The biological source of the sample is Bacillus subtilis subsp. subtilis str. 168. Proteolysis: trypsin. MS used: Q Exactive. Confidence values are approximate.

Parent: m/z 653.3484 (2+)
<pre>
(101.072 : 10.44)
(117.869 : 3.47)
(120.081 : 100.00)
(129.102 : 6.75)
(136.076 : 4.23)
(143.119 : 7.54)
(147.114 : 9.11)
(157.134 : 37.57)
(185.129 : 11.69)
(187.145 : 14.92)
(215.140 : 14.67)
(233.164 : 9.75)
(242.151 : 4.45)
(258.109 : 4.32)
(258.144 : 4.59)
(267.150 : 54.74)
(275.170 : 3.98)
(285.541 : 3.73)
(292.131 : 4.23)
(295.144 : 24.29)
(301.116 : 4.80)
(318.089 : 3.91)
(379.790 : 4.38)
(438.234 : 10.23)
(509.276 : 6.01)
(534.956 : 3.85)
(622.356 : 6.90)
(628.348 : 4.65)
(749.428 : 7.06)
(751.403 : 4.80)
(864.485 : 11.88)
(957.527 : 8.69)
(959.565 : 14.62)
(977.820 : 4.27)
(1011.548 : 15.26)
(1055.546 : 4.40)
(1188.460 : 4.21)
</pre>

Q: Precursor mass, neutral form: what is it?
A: The calculation (m/z − 1.00728) × 2 returns 1304.682 Da.

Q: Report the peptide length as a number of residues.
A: Residues: 10.

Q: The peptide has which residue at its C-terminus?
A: Lysine, written K.

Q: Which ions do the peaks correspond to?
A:
imm Q	101.072
imm F	120.081
y1-H2O+	129.102
imm Y	136.076
y1+	147.114
internal-LA-CO	157.134
internal-LA	185.129
y2-NH3+	258.144
a2+	267.150
y2+	275.170
internal-YQ	292.131
b2+	295.144
y3+	438.234
y4+	509.276
y5+	622.356
y6+	751.403
y7+	864.485
y8+	1011.548

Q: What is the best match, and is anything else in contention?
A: FFFLELAYQK [0.99]

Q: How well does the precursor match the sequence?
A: Expected m/z 653.3475; deviation +1.3 ppm.

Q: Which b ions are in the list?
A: b2.

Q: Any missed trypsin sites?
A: No.